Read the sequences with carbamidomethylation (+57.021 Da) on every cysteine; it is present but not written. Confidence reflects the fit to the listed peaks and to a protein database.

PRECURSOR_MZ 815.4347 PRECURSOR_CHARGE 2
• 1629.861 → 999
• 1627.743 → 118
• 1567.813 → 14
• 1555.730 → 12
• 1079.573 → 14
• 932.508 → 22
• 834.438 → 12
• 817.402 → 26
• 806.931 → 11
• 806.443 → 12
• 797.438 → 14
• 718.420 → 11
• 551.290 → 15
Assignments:
718.420: y5
932.508: y7 +VD
1079.573: y8 +F
551.290: b6
797.438: b8 +FV
806.443: p-H2O++
806.931: p-NH3++
1629.861: p
Candidates, best first: {"AGIATHFVDSEK(+86.04)LR": "very low"}
Measured neutral mass: 1628.855 Da

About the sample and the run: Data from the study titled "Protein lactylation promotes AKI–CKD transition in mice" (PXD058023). The biological material was derived from Mus musculus. The enzyme used for digestion was trypsin. Spectra were acquired on timsTOF Pro. Multiply charged fragments may be listed at their singly charged m/z, since the data were charge-deconvoluted.